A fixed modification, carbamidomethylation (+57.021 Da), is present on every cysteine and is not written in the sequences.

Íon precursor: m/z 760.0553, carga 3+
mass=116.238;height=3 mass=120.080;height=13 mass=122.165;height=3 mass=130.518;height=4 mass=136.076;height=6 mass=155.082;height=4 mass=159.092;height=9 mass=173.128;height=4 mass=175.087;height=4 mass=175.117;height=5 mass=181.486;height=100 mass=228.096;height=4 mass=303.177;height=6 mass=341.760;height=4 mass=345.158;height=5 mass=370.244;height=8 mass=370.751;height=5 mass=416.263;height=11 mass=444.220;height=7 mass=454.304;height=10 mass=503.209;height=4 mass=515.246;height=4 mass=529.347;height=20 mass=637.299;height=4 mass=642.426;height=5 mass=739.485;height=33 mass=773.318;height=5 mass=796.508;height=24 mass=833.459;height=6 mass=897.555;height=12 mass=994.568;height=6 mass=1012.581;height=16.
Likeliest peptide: AGFSVFWADDGLDTGPILLQR
Assignment confidence: 0.90
Modifications: none | Calculated monoisotopic mass: 2277.1430 Da | Matched intensity: 52% | Cleavages seen: 9 of 20 | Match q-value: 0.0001 | Protein: Mitochondrial 10-formyltetrahydrofolate dehydrogenase (ALDH1L2, Q3SY69) | Position in protein: 152-172 | Protein's organism: Homo sapiens | Precursor neutral mass: 2277.144 Da | Order not shown by the fragments: A1-L12
Fragment annotation: y1 at 175.117, y2 at 303.177, y3 at 416.263, y4 at 529.347, y5 at 642.426, y6 at 739.485, y6++ at 370.244, y7 at 796.508, y8 at 897.555, y9 at 1012.581, y9-H2O at 994.568, b4-H2O at 345.158, b5-H2O at 444.220, int. GP at 155.082, imm(F) at 120.080, imm(W) at 159.092

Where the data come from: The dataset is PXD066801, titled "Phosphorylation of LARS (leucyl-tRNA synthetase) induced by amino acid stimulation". The biological material was derived from Homo sapiens. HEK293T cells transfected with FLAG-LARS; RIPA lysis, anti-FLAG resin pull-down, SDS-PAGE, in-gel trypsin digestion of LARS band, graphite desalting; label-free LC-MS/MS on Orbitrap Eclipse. Sample conditions: strain: HEK293T; material: cells; genotype: overexpression of FLAG-tagged LARS; extract: anti-FLAG affinity purification, in-gel digest of LARS band. Proteolysis was carried out with trypsin. Spectrometer: Orbitrap Eclipse.